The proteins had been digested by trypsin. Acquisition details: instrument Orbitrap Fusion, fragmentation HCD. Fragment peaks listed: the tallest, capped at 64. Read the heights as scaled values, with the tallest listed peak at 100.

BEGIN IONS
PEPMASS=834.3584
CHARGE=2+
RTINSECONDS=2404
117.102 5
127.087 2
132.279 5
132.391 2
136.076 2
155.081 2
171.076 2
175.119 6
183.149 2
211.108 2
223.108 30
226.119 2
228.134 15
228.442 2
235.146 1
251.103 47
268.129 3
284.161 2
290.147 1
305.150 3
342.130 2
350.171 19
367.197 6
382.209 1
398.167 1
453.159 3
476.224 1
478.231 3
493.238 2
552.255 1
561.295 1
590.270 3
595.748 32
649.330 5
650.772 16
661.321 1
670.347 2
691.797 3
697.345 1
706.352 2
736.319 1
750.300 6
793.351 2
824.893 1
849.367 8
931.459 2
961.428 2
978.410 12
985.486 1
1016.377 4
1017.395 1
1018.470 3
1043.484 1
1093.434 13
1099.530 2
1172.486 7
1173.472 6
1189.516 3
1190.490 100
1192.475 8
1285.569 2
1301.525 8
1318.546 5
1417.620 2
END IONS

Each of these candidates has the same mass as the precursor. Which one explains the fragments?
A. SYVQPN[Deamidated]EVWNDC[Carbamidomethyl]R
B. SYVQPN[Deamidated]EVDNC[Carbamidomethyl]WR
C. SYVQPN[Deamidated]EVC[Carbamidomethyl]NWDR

Answer: C

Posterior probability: 99%
Fragment assignments: 1190.490 = y9 | 251.103 = b2 | 595.748 = y9^2 | 223.108 = a2 | 350.171 = b3 | 650.772 = y10-18^2 | 228.134 = int. VQ | 1093.434 = y8 | 978.410 = y7 | 849.367 = y6 | 1301.525 = y10-17 | 1172.486 = y9-18 | 750.300 = y5 | 1173.472 = y9-17 | 175.119 = y1 | 1318.546 = y10 | 478.231 = b4 | 590.270 = y4 | 1417.620 = y11 | 136.076 = immonium Y | 226.119 = int. QP | 342.130 = int. PN[Deamidated]E | 476.224 = y3 | 290.147 = y2